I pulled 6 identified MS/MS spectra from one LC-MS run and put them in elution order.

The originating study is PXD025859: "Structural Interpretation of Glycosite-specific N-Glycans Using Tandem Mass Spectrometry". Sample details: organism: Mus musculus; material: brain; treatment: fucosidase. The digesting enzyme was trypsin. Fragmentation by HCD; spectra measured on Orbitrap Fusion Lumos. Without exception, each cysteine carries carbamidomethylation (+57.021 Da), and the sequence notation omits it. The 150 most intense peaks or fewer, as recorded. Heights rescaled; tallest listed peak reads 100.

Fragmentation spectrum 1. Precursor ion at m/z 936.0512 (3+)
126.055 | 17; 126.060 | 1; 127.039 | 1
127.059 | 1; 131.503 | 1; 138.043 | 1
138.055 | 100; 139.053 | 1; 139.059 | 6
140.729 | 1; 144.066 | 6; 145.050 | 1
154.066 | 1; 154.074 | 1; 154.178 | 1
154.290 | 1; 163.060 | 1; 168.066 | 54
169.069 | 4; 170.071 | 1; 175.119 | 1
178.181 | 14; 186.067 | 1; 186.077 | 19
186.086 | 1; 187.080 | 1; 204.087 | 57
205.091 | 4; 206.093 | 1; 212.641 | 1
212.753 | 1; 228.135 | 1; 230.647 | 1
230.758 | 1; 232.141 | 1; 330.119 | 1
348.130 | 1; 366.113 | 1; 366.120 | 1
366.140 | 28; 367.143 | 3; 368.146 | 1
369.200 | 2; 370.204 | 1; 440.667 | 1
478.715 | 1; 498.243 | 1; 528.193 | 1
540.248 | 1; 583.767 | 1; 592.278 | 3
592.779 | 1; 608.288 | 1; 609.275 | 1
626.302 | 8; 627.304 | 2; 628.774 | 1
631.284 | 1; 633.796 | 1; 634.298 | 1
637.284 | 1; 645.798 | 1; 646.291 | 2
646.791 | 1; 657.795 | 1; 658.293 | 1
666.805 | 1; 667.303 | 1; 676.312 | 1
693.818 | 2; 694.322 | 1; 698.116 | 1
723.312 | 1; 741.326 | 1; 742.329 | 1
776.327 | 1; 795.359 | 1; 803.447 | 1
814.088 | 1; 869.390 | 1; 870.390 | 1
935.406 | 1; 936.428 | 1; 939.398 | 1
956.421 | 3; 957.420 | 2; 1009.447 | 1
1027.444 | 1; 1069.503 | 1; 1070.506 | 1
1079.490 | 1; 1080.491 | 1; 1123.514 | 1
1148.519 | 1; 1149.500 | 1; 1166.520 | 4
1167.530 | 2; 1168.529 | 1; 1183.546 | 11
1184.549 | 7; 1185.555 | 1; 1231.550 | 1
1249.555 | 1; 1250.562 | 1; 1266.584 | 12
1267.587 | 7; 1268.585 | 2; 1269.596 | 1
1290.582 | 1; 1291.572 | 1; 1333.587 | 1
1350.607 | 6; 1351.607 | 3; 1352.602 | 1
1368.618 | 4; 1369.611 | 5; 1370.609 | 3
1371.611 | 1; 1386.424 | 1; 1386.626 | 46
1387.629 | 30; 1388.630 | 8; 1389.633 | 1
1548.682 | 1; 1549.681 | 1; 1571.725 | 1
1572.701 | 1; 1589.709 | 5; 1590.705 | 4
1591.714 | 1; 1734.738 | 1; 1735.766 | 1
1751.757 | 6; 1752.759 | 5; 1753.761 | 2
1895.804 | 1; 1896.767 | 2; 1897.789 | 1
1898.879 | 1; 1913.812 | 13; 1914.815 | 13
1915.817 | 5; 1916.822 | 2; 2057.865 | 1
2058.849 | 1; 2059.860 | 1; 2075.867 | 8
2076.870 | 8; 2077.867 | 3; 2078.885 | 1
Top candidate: N(HexNAc4Hex5)LSQDQEHGR (confidence 90%)
Calculated mass: 2805.1194 Da | Explained intensity: 79% | Protein's organism: Homo sapiens | Measured neutral mass: 2805.132 Da
Peak assignments: 138.055 -> HexNAc fragment oxonium; 139.059 -> HexNAc fragment oxonium iso1; 144.066 -> HexNAc fragment oxonium; 168.066 -> HexNAc-2H2O oxonium; 169.069 -> HexNAc-2H2O oxonium iso1; 170.071 -> HexNAc-2H2O oxonium iso2; 186.077 -> HexNAc-H2O oxonium; 187.080 -> HexNAc-H2O oxonium iso1; 204.087 -> HexNAc oxonium; 205.091 -> HexNAc oxonium iso1; 206.093 -> HexNAc oxonium iso2; 232.141 -> y2; 366.140 -> HexHexNAc oxonium; 367.143 -> HexHexNAc oxonium iso1; 368.146 -> HexHexNAc oxonium iso2; 369.200 -> y3; 370.204 -> y3 iso1; 528.193 -> Hex2HexNAc oxonium; 592.278 -> Y0++; 592.779 -> Y0++ iso1; 626.302 -> y5; 627.304 -> y5 iso1; 693.818 -> Y1++; 694.322 -> Y1++ iso1; 741.326 -> y6; 742.329 -> y6 iso1; 956.421 -> y8; 957.420 -> y8 iso1; 1183.546 -> Y0; 1184.549 -> Y0 iso1; 1185.555 -> Y0 iso2; 1386.626 -> Y1; 1387.629 -> Y1 iso1; 1388.630 -> Y1 iso2; 1389.633 -> Y1 iso3; 1589.709 -> Y2; 1590.705 -> Y2 iso1; 1591.714 -> Y2 iso2; 1751.757 -> Y3; 1752.759 -> Y3 iso1; 1753.761 -> Y3 iso2; 1913.812 -> Y4; 1914.815 -> Y4 iso1; 1915.817 -> Y4 iso2; 1916.822 -> Y4 iso3; 2075.867 -> Y5; 2076.870 -> Y5 iso1; 2077.867 -> Y5 iso2; 2078.885 -> Y5 iso3

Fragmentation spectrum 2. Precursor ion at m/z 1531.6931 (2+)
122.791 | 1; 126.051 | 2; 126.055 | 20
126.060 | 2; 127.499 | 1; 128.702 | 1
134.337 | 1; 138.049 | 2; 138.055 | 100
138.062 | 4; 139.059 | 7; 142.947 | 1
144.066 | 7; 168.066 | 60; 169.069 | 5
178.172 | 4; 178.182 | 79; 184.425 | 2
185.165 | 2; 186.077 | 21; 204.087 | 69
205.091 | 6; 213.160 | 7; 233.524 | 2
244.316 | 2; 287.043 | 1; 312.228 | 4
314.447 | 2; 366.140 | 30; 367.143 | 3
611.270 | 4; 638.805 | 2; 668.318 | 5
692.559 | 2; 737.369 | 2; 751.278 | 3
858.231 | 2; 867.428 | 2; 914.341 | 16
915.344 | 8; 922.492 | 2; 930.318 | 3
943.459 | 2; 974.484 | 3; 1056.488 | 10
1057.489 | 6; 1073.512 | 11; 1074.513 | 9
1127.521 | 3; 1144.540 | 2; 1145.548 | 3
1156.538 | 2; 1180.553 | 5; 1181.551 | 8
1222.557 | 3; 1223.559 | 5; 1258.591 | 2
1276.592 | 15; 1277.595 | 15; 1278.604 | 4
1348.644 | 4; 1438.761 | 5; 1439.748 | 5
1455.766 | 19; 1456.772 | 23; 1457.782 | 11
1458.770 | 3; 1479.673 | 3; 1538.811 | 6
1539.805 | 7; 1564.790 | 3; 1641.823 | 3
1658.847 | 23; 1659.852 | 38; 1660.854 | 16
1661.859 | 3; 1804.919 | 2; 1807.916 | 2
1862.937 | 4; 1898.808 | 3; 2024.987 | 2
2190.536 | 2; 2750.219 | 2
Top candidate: VLVAPPSEEANTTK plus an N-glycan near 1607 Da; its composition is open (confidence 90%)
Measured neutral mass: 3061.372 Da
Peak assignments: 138.055 -> HexNAc fragment oxonium; 139.059 -> HexNAc fragment oxonium iso1; 144.066 -> HexNAc fragment oxonium; 168.066 -> HexNAc-2H2O oxonium; 169.069 -> HexNAc-2H2O oxonium iso1; 185.165 -> a2; 186.077 -> HexNAc-H2O oxonium; 204.087 -> HexNAc oxonium; 205.091 -> HexNAc oxonium iso1; 213.160 -> b2; 312.228 -> b3; 366.140 -> HexHexNAc oxonium; 367.143 -> HexHexNAc oxonium iso1; 611.270 -> internal-PPSEEA; 922.492 -> b9; 1056.488 -> y10-NH3; 1057.489 -> y10-NH3 iso1; 1073.512 -> y10; 1074.513 -> y10 iso1; 1127.521 -> y11-NH3; 1144.540 -> y11; 1145.548 -> y11 iso1; 1455.766 -> Y0; 1456.772 -> Y0 iso1; 1457.782 -> Y0 iso2; 1658.847 -> Y1; 1659.852 -> Y1 iso1; 1660.854 -> Y1 iso2; 1661.859 -> Y1 iso3; 1804.919 -> Y1+Fuc

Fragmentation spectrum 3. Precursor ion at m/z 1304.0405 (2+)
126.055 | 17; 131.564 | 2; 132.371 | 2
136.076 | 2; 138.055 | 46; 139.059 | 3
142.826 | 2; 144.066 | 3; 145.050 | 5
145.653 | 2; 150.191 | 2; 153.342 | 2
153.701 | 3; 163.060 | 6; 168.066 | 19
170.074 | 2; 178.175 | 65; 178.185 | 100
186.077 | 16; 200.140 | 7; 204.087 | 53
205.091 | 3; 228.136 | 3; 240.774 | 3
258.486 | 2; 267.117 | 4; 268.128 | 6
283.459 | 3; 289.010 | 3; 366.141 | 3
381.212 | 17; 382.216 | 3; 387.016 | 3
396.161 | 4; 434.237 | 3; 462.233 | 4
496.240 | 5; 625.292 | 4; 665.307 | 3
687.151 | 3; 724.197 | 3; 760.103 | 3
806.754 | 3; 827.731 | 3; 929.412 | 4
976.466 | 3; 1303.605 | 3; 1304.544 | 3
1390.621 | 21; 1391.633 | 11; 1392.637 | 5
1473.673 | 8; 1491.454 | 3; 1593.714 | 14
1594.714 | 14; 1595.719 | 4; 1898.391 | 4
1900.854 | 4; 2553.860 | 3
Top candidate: MYTLEQYNNSK with an N-glycan of about 1216 Da, composition not settled (confidence 90%)
Measured neutral mass: 2606.066 Da
Peak assignments: 136.076 -> immonium Y; 138.055 -> HexNAc fragment oxonium; 139.059 -> HexNAc fragment oxonium iso1; 144.066 -> HexNAc fragment oxonium; 168.066 -> HexNAc-2H2O oxonium; 186.077 -> HexNAc-H2O oxonium; 204.087 -> HexNAc oxonium; 205.091 -> HexNAc oxonium iso1; 267.117 -> a2; 366.141 -> HexHexNAc oxonium; 396.161 -> b3; 462.233 -> y4; 625.292 -> y5; 929.412 -> b7; 1390.621 -> Y0; 1391.633 -> Y0 iso1; 1392.637 -> Y0 iso2; 1593.714 -> Y1; 1594.714 -> Y1 iso1; 1595.719 -> Y1 iso2

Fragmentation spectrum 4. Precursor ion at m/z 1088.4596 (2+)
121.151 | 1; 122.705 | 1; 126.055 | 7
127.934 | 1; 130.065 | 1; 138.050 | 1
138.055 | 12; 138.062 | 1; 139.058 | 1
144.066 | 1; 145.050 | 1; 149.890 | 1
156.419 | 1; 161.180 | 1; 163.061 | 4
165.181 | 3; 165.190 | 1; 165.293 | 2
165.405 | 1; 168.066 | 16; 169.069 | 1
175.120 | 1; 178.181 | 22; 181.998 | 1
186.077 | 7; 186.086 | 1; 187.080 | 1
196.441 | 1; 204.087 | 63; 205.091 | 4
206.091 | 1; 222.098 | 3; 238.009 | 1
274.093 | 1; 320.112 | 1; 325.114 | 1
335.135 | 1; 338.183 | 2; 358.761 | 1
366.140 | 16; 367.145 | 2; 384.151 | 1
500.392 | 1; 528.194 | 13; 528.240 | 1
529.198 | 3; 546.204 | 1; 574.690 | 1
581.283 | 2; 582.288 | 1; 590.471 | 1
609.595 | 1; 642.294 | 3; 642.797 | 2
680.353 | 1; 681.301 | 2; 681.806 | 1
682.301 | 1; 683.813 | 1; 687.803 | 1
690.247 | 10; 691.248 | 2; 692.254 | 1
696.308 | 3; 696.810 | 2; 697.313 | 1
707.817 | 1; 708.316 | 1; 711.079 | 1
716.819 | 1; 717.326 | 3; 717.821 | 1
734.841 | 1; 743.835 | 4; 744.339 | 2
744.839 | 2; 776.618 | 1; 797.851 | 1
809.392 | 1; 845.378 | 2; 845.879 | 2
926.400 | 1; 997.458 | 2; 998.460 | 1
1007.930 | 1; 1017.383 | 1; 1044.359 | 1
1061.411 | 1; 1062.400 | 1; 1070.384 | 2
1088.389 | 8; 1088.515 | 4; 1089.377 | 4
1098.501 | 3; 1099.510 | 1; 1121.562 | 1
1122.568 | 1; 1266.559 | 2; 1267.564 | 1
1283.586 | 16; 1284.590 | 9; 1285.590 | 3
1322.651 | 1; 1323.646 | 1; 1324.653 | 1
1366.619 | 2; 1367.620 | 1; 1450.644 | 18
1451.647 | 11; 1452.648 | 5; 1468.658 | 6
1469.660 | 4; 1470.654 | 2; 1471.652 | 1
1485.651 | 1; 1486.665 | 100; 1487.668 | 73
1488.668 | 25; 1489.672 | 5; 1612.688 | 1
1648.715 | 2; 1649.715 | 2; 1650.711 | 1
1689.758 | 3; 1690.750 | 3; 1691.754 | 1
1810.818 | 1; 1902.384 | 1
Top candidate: N(HexNAc2Hex3)ATGMEVGWYR (confidence 90%)
Calculated mass: 2174.8937 Da | Explained intensity: 69% | Measured neutral mass: 2174.905 Da
Peak assignments: 138.055 -> HexNAc fragment oxonium; 139.058 -> HexNAc fragment oxonium iso1; 168.066 -> HexNAc-2H2O oxonium; 169.069 -> HexNAc-2H2O oxonium iso1; 186.077 -> HexNAc-H2O oxonium; 187.080 -> HexNAc-H2O oxonium iso1; 204.087 -> HexNAc oxonium; 205.091 -> HexNAc oxonium iso1; 338.183 -> y2; 366.140 -> HexHexNAc oxonium; 367.145 -> HexHexNAc oxonium iso1; 528.194 -> Hex2HexNAc oxonium; 529.198 -> Hex2HexNAc oxonium iso1; 581.283 -> y4; 582.288 -> y4 iso1; 642.294 -> Y0++; 642.797 -> Y0++ iso1; 680.353 -> y5; 743.835 -> Y1++; 744.339 -> Y1++ iso1; 744.839 -> Y1++ iso2; 809.392 -> y6; 845.378 -> Y2++; 845.879 -> Y2++ iso1; 926.400 -> Y3++; 997.458 -> y8; 998.460 -> y8 iso1; 1098.501 -> y9; 1099.510 -> y9 iso1; 1283.586 -> Y0; 1284.590 -> Y0 iso1; 1285.590 -> Y0 iso2; 1486.665 -> Y1; 1487.668 -> Y1 iso1; 1488.668 -> Y1 iso2; 1489.672 -> Y1 iso3; 1689.758 -> Y2; 1690.750 -> Y2 iso1; 1691.754 -> Y2 iso2

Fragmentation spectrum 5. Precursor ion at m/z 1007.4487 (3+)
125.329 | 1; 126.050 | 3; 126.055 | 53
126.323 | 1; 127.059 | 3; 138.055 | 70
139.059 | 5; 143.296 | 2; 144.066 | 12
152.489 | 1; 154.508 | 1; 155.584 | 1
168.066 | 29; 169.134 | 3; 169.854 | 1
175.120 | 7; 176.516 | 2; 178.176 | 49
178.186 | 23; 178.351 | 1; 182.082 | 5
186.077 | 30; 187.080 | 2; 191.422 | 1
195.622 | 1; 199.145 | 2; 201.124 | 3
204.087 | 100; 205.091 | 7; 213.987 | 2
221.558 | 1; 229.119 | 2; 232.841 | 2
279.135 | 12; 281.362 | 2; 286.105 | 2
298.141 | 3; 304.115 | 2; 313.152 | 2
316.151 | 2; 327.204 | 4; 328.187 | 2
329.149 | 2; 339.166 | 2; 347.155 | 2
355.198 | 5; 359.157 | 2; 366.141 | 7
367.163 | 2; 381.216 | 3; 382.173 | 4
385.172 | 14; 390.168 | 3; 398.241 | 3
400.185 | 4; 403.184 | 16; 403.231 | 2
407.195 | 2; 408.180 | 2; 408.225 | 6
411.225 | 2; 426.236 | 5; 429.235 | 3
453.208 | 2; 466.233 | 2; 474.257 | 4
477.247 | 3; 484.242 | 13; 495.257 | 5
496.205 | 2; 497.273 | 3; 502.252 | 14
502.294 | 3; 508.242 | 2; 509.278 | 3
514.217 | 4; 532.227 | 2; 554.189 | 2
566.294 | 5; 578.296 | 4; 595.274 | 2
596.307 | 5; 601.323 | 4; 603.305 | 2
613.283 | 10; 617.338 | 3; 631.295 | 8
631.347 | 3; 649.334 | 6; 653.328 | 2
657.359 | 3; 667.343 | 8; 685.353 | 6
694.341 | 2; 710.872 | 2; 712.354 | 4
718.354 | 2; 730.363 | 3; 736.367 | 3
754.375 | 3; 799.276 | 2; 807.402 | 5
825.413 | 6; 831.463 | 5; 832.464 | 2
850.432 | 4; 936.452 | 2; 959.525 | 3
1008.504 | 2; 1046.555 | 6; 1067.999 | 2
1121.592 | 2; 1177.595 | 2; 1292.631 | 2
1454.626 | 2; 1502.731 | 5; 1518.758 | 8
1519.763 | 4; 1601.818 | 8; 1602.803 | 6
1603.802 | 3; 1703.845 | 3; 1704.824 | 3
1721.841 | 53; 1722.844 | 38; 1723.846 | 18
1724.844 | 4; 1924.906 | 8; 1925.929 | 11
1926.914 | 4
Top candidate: VQN(HexNAc5Hex3)MSQSIEVLDR (confidence 90%)
Calculated mass: 3019.3061 Da | Explained intensity: 47% | Measured neutral mass: 3019.324 Da
Peak assignments: 138.055 -> HexNAc fragment oxonium; 139.059 -> HexNAc fragment oxonium iso1; 144.066 -> HexNAc fragment oxonium; 168.066 -> HexNAc-2H2O oxonium; 175.120 -> y1; 186.077 -> HexNAc-H2O oxonium; 187.080 -> HexNAc-H2O oxonium iso1; 201.124 -> internal-SI; 204.087 -> HexNAc oxonium; 205.091 -> HexNAc oxonium iso1; 229.119 -> internal-EV; 328.187 -> internal-VLD; 366.141 -> HexHexNAc oxonium; 403.231 -> y3; 429.235 -> internal-SIEV; 502.294 -> y4; 631.347 -> y5; 831.463 -> y7; 832.464 -> y7 iso1; 959.525 -> y8; 1046.555 -> y9; 1177.595 -> y10; 1518.758 -> Y0; 1519.763 -> Y0 iso1; 1721.841 -> Y1; 1722.844 -> Y1 iso1; 1723.846 -> Y1 iso2; 1724.844 -> Y1 iso3; 1924.906 -> Y2

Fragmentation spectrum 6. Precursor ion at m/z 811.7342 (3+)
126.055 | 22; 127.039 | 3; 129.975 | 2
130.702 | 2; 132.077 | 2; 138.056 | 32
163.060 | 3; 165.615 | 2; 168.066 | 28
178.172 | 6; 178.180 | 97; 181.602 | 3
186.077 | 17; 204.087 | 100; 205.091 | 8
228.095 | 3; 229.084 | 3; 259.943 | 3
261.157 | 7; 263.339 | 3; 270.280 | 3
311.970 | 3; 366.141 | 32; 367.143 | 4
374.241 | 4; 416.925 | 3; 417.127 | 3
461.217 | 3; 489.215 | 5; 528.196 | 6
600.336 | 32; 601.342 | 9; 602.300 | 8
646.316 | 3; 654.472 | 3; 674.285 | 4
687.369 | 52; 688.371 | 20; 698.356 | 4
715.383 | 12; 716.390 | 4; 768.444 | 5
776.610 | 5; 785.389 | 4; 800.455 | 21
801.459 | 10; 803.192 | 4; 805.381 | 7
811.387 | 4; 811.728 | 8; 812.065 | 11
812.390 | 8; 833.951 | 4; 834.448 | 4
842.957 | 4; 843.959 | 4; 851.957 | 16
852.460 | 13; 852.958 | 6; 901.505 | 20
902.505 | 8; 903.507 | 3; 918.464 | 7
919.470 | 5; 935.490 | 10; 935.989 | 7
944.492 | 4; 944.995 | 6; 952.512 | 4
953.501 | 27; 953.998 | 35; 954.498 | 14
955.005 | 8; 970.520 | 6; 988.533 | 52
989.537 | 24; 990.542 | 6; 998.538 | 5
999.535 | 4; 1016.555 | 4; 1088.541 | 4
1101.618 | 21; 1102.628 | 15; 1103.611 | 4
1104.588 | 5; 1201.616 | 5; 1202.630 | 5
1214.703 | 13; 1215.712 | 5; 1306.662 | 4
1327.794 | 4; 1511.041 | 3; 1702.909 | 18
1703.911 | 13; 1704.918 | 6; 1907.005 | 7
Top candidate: NCTLLLSTLSPELGGK plus an N-glycan near 730 Da; its composition is open (confidence 90%)
Measured neutral mass: 2432.181 Da
Peak assignments: 138.056 -> HexNAc fragment oxonium; 168.066 -> HexNAc-2H2O oxonium; 186.077 -> HexNAc-H2O oxonium; 204.087 -> HexNAc oxonium; 205.091 -> HexNAc oxonium iso1; 261.157 -> y3; 366.141 -> HexHexNAc oxonium; 367.143 -> HexHexNAc oxonium iso1; 374.241 -> y4; 461.217 -> a4; 489.215 -> b4; 528.196 -> Hex2HexNAc oxonium; 600.336 -> y6; 601.342 -> y6 iso1; 602.300 -> b5; 687.369 -> y7; 688.371 -> y7 iso1; 698.356 -> b6-NH3; 715.383 -> b6; 716.390 -> b6 iso1; 785.389 -> b7-NH3; 800.455 -> y8; 801.459 -> y8 iso1; 811.728 -> prec+++; 812.065 -> prec+++ iso1; 851.957 -> Y0++; 852.460 -> Y0++ iso1; 852.958 -> Y0++ iso2; 901.505 -> y9; 902.505 -> y9 iso1; 903.507 -> y9 iso2; 953.501 -> Y1++; 953.998 -> Y1++ iso1; 954.498 -> Y1++ iso2; 955.005 -> Y1++ iso3; 970.520 -> y10-H2O; 988.533 -> y10; 989.537 -> y10 iso1; 990.542 -> y10 iso2; 998.538 -> b9-H2O; 999.535 -> b9-H2O iso1; 1016.555 -> b9; 1101.618 -> y11; 1102.628 -> y11 iso1; 1214.703 -> y12; 1215.712 -> y12 iso1; 1327.794 -> y13; 1702.909 -> Y0; 1703.911 -> Y0 iso1; 1704.918 -> Y0 iso2